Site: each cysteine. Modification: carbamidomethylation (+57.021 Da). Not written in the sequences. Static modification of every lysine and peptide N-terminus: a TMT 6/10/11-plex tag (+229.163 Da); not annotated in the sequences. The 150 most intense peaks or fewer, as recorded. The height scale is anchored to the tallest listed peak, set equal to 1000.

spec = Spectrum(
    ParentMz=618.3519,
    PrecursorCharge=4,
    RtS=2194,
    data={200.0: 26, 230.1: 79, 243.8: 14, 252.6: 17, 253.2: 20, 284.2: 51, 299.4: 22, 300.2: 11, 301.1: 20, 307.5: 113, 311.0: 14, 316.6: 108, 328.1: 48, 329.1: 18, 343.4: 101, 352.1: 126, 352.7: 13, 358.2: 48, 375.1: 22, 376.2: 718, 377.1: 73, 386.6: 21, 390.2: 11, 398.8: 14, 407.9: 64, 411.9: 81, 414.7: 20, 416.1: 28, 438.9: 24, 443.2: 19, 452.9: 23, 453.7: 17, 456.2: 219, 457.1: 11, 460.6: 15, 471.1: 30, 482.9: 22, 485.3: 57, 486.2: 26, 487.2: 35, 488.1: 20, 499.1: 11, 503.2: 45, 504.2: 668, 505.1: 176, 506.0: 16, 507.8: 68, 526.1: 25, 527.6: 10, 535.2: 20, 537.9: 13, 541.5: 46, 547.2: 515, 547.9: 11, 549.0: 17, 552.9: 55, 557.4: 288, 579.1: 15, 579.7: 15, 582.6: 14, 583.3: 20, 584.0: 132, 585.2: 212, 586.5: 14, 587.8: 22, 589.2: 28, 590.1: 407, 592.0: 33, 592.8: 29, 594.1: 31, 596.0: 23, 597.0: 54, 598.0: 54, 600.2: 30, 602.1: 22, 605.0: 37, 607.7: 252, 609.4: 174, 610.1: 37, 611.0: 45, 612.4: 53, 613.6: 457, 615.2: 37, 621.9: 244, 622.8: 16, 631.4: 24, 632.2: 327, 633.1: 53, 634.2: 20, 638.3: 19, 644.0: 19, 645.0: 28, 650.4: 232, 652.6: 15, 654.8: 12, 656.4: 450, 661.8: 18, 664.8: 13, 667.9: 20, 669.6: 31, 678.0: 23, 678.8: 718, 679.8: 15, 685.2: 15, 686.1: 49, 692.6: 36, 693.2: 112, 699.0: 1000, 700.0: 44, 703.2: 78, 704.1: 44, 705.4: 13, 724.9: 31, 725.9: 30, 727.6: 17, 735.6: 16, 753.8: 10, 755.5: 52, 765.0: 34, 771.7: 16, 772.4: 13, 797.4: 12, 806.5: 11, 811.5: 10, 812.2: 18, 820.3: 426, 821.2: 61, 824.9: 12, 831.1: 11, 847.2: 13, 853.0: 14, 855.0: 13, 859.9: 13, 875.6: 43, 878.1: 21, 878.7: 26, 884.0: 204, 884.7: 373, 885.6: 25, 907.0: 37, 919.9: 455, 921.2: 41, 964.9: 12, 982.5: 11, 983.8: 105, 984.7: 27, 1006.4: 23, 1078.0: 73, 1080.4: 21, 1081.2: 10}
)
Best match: QGKLEVEGGPGEQAQQK, probability 99%
Calculated mass: 2469.3796 Da
Error: -0.4 ppm
Backbone bonds with an ion: 9 of 16
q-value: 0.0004
Residues whose order the peaks leave open: Q1-V6, P10-E12
Ions assigned:
mz,ion
376.2,y1
678.8,b9++
504.2,y2
919.9,b14++
820.3,b12++
884.7,b13++
632.2,y3
557.4,b6++
621.9,b7++
650.4,b8++
505.1,y2 M+1
352.1,y4++
316.6,y3++
983.8,b15++
703.2,y4
377.1,y1 M+1
633.1,y3 M+1
704.1,y4 M+1

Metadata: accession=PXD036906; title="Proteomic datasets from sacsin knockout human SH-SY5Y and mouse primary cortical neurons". The sample was taken from Mus musculus. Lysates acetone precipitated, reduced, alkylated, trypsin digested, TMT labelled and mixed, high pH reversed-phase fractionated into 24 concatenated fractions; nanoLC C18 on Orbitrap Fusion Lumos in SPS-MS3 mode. Protease used: trypsin. Ions fragmented via CID. Fragment m/z values are accurate only to about 0.5.